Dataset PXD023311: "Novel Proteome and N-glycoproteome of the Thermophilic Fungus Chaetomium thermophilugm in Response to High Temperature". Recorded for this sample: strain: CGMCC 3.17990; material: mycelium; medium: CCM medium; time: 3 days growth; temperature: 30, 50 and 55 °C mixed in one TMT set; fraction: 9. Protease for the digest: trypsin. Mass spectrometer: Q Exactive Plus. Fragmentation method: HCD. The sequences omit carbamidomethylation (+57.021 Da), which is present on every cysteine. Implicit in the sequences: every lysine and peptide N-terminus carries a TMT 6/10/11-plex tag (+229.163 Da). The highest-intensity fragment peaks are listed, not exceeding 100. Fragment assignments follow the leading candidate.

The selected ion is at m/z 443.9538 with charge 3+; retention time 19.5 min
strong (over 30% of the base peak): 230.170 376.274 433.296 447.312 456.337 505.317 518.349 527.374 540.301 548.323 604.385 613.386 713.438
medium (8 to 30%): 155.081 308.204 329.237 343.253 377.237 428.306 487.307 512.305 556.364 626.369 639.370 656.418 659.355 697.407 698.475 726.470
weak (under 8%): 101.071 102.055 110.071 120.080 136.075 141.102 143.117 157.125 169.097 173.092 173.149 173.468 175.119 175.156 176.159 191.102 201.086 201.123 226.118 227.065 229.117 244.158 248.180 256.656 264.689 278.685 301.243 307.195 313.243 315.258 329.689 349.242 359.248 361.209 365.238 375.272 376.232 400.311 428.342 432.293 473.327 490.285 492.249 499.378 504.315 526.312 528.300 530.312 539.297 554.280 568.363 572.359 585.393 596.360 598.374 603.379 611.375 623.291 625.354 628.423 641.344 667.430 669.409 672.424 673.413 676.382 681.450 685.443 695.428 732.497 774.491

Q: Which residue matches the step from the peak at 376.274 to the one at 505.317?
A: The two peaks differ by 129.043; this matches glutamate (E), residue mass 129.043.

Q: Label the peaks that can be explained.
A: 613.386 b4 | 376.274 y1 | 604.385 y3 | 505.317 y2 | 230.170 whole tag | 556.364 b3 | 428.306 b2 | 726.470 b5 | 329.237 b1 | 698.475 a5 | 487.307 y2-H2O | 301.243 a1 | 585.393 a4 | 102.055 Imm-E | 244.158 y2-H2O++ | 596.360 b4-NH3 | 101.071 Imm-Q | 400.311 a2 | 774.491 y5 | 359.248 y1-NH3

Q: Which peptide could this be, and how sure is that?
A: VVQGIVEK - 99%
Likely also present: LLAEGPAAK (3+, m/z 443.28): 447.312 y2 | 456.337 b2 | 518.349 y3 | 527.374 b3 | 656.418 b4 | 672.424 y5 | 713.438 b5